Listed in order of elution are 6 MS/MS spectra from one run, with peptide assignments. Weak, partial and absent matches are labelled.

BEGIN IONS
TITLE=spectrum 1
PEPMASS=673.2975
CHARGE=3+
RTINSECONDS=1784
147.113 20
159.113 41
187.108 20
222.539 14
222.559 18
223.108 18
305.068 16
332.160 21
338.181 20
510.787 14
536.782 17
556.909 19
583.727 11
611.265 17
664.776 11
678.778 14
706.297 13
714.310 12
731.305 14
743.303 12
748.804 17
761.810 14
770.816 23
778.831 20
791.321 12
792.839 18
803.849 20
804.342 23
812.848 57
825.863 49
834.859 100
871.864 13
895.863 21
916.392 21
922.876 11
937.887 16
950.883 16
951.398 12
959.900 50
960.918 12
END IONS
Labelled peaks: 147.113 [y1 +K] | 834.859 [y15++] | 556.909 [y15+++] | 916.392 [y16++ +Y] | 611.265 [y16+++] | 959.900 [y17++ +S] | 187.108 [b2 +VS] | 678.778 [b12++] | 792.839 [b14++ +VE] | 871.864 [b16++ +AS] | 825.863 [y15-H2O++] | 951.398 [y17-NH3++] | 332.160 [b3-H2O] | 583.727 [b10-H2O++] | 159.113 [a2]
Top candidate: VSYPAEFHSQTAVEASEK + a calcium ion in place of two protons (+37.947 Da) (site open)
Probability: 0.40

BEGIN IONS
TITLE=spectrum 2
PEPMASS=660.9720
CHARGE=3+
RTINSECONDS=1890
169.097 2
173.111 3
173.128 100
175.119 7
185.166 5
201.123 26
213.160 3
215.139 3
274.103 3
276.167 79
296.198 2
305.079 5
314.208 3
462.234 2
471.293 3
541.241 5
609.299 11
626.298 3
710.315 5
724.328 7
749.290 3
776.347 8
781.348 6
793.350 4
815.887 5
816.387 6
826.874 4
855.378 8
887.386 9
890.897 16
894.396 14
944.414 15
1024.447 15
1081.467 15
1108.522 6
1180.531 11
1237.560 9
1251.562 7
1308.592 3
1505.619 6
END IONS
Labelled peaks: 175.119 [y1 +R] | 276.167 [y2 +T] | 462.234 [y4 +AD] | 609.299 [y5 +F] | 781.348 [y6 +D[+57.0215]] | 944.414 [y7 +Y] | 1081.467 [y8 +H] | 541.241 [y8++] | 1180.531 [y9 +V] | 1237.560 [y10 +G] | 1308.592 [y11 +A] | 776.347 [y13++ +DQ] | 826.874 [y14++ +T] | 855.378 [y15++ +G] | 890.897 [y16++ +A] | 201.123 [b2 +TV] | 710.315 [y12-NH3++] | 173.128 [a2] | 274.103 [internal GTD]
Top candidate: TVAGTDQAGVHYD[+57.0215]FADTR
Probability: 0.40
Lower-ranked matches: TVAGTDQAGVH[+57.0215]YDFADTR [0.35]
Same sequence; the site is what is uncertain.

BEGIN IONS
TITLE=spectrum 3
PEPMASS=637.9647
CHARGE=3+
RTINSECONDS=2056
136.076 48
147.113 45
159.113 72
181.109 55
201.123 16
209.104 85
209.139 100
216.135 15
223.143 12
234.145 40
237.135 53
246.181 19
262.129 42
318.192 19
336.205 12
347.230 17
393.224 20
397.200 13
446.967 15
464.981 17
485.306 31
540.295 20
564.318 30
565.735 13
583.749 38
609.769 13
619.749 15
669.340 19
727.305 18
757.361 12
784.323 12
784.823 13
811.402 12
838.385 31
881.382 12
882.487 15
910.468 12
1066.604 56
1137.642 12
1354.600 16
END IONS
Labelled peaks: 147.113 [y1 +K] | 246.181 [y2 +V] | 838.385 [y15++] | 237.135 [b2 +HV] | 336.205 [b3 +V] | 540.295 [b5 +FG] | 669.340 [b6 +E] | 727.305 [b13++] | 784.323 [b14++ +N] | 1354.600 [y12-H2O] | 318.192 [b3-H2O] | 209.139 [a2] | 784.823 [b14++ isotope]
Top candidate: HVVFGEVADDQSM[+15.9949]NVVK and a sodium ion in place of a proton (+21.982 Da), position not fixed by the fragments
Probability: 0.90
Species: Sordaria macrospora

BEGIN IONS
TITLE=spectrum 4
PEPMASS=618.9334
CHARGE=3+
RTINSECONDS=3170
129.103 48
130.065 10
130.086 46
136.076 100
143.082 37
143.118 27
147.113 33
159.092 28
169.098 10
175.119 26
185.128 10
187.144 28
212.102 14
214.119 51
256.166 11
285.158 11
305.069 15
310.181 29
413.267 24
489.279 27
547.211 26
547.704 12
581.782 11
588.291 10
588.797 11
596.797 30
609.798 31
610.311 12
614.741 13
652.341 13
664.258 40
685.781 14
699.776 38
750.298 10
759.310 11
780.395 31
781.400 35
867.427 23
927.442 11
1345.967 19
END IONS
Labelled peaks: 147.113 [y1 +K] | 310.181 [y2 +Y] | 212.102 [b2 +NP] | 129.103 [y1-H2O] | 130.086 [y1-NH3] | 136.076 [immonium Y]
Top candidate: NPQDITQEEYAAFYK, carrying a calcium ion in place of two protons (+37.947 Da) at an undetermined site
Probability: 0.40

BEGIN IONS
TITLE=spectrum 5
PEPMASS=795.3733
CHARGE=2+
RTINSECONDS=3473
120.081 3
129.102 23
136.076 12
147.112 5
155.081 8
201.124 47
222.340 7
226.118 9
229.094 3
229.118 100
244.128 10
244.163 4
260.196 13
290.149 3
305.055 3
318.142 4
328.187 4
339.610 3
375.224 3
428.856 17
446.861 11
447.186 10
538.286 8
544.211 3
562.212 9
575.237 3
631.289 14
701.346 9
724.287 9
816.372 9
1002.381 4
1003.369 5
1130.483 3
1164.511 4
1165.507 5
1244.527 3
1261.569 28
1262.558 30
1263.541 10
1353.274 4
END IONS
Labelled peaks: 260.196 [y2 +KL] | 375.224 [y3 +D] | 538.286 [y4 +Y] | 701.346 [y5 +Y] | 816.372 [y6 +N[+0.9840]] | 1165.507 [y9 +GYE] | 1262.558 [y10 +P] | 229.118 [b2 +VE] | 328.187 [b3 +V] | 201.124 [a2] | 155.081 [internal PG] | 244.128 [internal DK] | 447.186 [internal PGYE] | 562.212 [internal PGYEN[+0.9840]] | 136.076 [immonium Y]
Top candidate: VEVPGYEN[+0.9840]YYDKL
Probability: 0.90
Lower-ranked matches: VEVPGYENYYDKL picked at isotope +1 [0.10]
The extra dalton could be deamidation or an isotope peak.
Modifications: deamidation on N8 | Calculated mass: 1588.7297 Da | Backbone bonds with an ion: 8 of 12 | Species: Sordaria macrospora

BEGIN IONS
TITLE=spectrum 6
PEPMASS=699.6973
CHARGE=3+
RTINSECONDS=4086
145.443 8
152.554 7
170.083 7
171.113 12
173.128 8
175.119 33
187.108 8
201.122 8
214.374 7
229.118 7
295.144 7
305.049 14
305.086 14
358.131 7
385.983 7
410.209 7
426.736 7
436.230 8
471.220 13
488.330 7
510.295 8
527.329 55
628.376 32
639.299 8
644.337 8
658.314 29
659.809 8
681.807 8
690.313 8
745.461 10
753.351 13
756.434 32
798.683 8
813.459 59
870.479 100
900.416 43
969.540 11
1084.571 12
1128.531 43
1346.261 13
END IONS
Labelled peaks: 175.119 [y1 +R] | 527.329 [y5] | 628.376 [y6 +T] | 756.434 [y8 +GA] | 813.459 [y9 +G] | 870.479 [y10 +G] | 969.540 [y11 +V] | 1084.571 [y12 +D] | 229.118 [b2 +LN[+0.9840]] | 471.220 [b5 +GGQ] | 753.351 [b8 +PAN] | 900.416 [b9 +F] | 1128.531 [b11 +LD] | 426.736 [y10-H2O++] | 201.122 [a2] | 658.314 [internal PANFLD]
Top candidate: LN[+0.9840]GGQPANFLDVGGGATPAAIR
Probability: 0.98
Modifications: deamidation on N2 | Calculated mass: 2096.0651 Da | Backbone bonds with an ion: 12 of 21 | Species: Sordaria macrospora

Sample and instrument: The sample derives from Sordaria macrospora. The sample: genotype: wild type; medium: SWG medium. Protein cleavage by trypsin. Fragment spectra were generated by HCD and measured on Q Exactive HF.